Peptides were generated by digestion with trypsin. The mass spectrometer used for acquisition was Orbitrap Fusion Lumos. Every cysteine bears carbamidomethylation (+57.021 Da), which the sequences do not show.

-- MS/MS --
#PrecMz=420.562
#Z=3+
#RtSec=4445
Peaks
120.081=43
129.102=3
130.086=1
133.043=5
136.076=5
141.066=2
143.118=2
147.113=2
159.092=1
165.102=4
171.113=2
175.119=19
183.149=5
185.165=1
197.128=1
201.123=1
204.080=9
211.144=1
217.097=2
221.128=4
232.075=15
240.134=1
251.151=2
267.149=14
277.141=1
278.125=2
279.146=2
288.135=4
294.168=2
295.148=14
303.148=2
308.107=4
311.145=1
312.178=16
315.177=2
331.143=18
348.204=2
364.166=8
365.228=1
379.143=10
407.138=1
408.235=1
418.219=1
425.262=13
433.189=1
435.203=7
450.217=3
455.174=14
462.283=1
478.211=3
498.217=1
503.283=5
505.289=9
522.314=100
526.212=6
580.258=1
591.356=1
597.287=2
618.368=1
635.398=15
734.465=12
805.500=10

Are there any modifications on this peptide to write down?
No modification to report.

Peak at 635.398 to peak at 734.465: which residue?
Observed 99.067, residue mass 99.068, matched to valine (V).

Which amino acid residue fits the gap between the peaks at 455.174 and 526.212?
Between the peaks lies a gap of 71.038, matching alanine (A), for which the residue mass is 71.037.

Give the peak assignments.
120.081 is F immonium | 133.043 is C(cam) immonium | 143.118 is int AV-CO | 171.113 is int AV | 175.119 is y1+ | 183.149 is int IP-CO | 204.080 is int CA-CO | 211.144 is int IP | 232.075 is int CA | 251.151 is int IH | 267.149 is a2+ | 294.168 is y2-H2O+ | 308.107 is int FC | 312.178 is y2+ | 331.143 is int CAV | 348.204 is int PIH | 379.143 is int FCA | 408.235 is y3-NH3+ | 425.262 is y3+ | 455.174 is b3+ | 478.211 is int FCAV | 498.217 is a4+ | 505.289 is y4-NH3+ | 522.314 is y4+ | 526.212 is b4+ | 618.368 is y5-NH3+ | 635.398 is y5+ | 734.465 is y6+ | 805.500 is y7+

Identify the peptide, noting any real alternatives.
FFCAVIPIHR
ID confidence: high
Lower-ranked matches: n/a

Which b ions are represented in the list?
b3 and b4.